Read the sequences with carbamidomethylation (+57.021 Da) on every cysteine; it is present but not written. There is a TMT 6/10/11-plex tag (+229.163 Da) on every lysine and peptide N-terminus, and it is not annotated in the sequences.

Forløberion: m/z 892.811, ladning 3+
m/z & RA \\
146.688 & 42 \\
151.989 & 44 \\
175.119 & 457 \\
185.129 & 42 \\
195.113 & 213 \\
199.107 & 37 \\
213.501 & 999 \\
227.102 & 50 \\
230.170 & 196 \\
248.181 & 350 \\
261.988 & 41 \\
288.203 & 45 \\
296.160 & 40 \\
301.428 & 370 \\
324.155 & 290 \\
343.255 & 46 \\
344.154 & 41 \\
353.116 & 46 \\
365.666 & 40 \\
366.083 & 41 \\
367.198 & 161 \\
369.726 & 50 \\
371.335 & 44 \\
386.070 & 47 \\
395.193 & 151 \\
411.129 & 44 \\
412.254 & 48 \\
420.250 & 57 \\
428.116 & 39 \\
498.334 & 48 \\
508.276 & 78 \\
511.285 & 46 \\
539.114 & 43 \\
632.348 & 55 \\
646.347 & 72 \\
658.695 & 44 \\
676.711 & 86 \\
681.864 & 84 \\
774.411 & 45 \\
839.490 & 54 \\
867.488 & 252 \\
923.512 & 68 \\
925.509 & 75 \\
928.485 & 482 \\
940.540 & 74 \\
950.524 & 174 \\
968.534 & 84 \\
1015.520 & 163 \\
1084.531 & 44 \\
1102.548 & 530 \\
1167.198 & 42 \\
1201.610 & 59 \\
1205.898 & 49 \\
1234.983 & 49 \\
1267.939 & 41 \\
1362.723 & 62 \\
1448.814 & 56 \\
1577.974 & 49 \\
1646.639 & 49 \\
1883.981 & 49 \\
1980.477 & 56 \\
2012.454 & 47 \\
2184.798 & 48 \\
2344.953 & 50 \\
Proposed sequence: RGTPPETPPEALVSSPGSVVQADR
Match probability: 0.99
Competing matches: n/a
Molecular formula: C112[13C]4H191N32[15N]O39
Calculated mass: 2675.4081 Da
Explained intensity: 47%
Bond coverage: 11 of 23
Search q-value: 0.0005
Organism: Mus musculus
Measured neutral mass: 2675.411 Da
Order taken from the database: R1-P5, P8-E10, P16-G17, S18-D23
Fragment matches:
1102.55 y(11)+
928.49 y(9)+
175.12 y(1)+
324.16 int. PPE
867.49 b(6)+
230.17 cleaved tag
950.52 b(7)-H2O+
1015.52 y(10)+
395.19 int. PPEA
681.86 b(11)++
968.53 b(7)+
508.28 int. PPEAL
940.54 a(7)+
646.35 b(10)++
1362.72 b(11)+
1201.61 y(12)+
839.49 a(6)+
369.73 b(5)++
774.41 y(7)+
1084.53 y(11)-H2O+
344.15 y(3)-NH3+
296.16 int. TPP

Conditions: The origin of the sample is Mus musculus. Experimental condition: run type: fraction series; material: hippocampus; time: 12 months of age; extract: RIPA-insoluble fraction (8 M urea, 2% SDS); tmt mix: wild type and N40K transgenic; fraction: 29. Proteins were cut into peptides with trypsin. Spectra were acquired by HCD fragmentation; the instrument was Q Exactive HF.